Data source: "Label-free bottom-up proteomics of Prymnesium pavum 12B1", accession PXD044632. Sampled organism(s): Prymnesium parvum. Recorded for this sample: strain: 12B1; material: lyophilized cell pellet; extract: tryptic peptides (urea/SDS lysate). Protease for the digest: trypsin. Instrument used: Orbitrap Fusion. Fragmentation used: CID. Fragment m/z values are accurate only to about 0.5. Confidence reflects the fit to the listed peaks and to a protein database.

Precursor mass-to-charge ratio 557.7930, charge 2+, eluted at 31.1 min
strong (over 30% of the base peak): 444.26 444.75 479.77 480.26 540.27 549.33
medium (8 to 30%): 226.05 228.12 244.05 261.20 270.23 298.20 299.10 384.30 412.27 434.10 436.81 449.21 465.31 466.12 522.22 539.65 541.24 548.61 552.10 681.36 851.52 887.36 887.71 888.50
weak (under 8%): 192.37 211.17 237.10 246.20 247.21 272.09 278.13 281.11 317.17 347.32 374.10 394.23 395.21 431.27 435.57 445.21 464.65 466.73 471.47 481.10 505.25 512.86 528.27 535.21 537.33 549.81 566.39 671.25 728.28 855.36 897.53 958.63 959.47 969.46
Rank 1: GVAPEQVSATR
Probability: 0.90
Competing matches: -
Formula: C46H79N15O17
Precursor error: -5.7 ppm
Observed mass: 1113.571 Da
Marked peaks: [(347.32, "y3"), (434.10, "y4"), (887.36, "y8"), (444.26, "y8++"), (958.63, "y9"), (479.77, "y9++"), (228.12, "b3"), (681.36, "b7"), (548.61, "parent-H2O++"), (959.47, "y9 isotope")]